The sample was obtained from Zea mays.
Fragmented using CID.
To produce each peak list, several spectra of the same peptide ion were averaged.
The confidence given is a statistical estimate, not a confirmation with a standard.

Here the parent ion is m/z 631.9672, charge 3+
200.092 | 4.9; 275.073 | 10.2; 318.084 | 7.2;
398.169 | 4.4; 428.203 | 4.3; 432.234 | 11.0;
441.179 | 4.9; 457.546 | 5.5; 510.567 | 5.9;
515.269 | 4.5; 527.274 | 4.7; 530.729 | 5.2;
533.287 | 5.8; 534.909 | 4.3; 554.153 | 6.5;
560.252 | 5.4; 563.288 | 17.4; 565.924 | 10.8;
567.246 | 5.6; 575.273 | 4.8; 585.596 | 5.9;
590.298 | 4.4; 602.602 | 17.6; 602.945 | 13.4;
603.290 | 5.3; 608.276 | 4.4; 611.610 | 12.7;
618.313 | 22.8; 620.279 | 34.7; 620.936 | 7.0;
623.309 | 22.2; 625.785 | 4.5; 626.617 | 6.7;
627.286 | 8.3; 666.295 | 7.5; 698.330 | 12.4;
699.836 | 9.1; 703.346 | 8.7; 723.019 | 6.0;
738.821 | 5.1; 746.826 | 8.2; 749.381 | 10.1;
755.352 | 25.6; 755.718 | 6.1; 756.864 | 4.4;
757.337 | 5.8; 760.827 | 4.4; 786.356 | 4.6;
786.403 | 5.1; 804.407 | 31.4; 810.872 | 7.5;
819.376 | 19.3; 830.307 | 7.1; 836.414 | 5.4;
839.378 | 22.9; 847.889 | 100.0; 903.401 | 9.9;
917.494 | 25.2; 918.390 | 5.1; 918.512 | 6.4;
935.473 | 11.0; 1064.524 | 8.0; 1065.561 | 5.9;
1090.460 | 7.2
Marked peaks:
- y4, 432.234
- y7 +TDR, 804.407
- y8 +L, 917.494
- y11++ +GNF, 618.313
- y12++ +C[+57.0215], 698.330
- y13++ +N, 755.352
- y14++ +Q, 819.376
- y15++ +G, 847.889
- y16+++ +Q, 608.276
- b8, 830.307
- b10 +FL, 1090.460
- y7-H2O, 786.403
- y13-NH3++, 746.826
- y14-NH3++, 810.872
- y15-NH3++, 839.378
- y16-NH3++, 903.401
- internal NC[+57.0215], 275.073
- y8 13C, 918.512
Leading candidate: AQGQNC[+57.0215]GNFLTDRPSTK - firm, 99%
Elemental formula: C77H124N26O28S
Calculated monoisotopic mass: 1892.8799 Da
Backbone bonds with an ion: 10 of 16